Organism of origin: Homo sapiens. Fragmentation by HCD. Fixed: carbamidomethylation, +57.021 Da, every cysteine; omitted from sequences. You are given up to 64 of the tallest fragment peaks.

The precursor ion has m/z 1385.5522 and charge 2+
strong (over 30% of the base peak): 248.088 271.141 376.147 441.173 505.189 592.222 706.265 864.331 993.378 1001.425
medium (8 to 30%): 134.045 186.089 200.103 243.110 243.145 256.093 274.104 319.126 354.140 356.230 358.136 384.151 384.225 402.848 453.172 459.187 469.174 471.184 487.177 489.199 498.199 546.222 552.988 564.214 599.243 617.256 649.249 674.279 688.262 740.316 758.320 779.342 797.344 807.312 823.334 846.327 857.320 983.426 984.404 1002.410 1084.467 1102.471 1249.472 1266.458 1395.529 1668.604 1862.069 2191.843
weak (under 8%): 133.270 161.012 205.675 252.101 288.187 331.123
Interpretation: AGAALDDGSGWTGSEEGSEEGTGGSEGAGGD [99%]
PTMs: none
Chemical formula: C108H160N32O54
Explained intensity: 66%
Bonds covered: 17 of 30
Taxon: Homo sapiens
Neutral mass: 2769.090 Da
Peak assignments:
* 134.045 = y(1)
* 248.088 = y(3)
* 319.126 = y(4)
* 376.147 = y(5)
* 505.189 = y(6)
* 592.222 = y(7)
* 649.249 = y(8)
* 706.265 = y(9)
* 807.312 = y(10)
* 864.331 = y(11)
* 993.378 = y(12)
* 1395.529 = y(16)
* 1668.604 = y(19)
* 200.103 = b(3)
* 271.141 = b(4)
* 384.225 = b(5)
* 1001.425 = b(11)
* 358.136 = y(5)-H2O
* 487.177 = y(6)-H2O
* 846.327 = y(11)-H2O
* 740.316 = b(9)-H2O
* 797.344 = b(10)-H2O
* 983.426 = b(11)-H2O
* 1084.467 = b(12)-H2O
* 243.145 = a(4)
* 356.230 = a(5)
* 186.089 = int(GAG)
* 243.110 = int(GAGG)
* 256.093 = int(GSE-H2O)
* 274.104 = int(GSE)
* 331.123 = int(GGSE)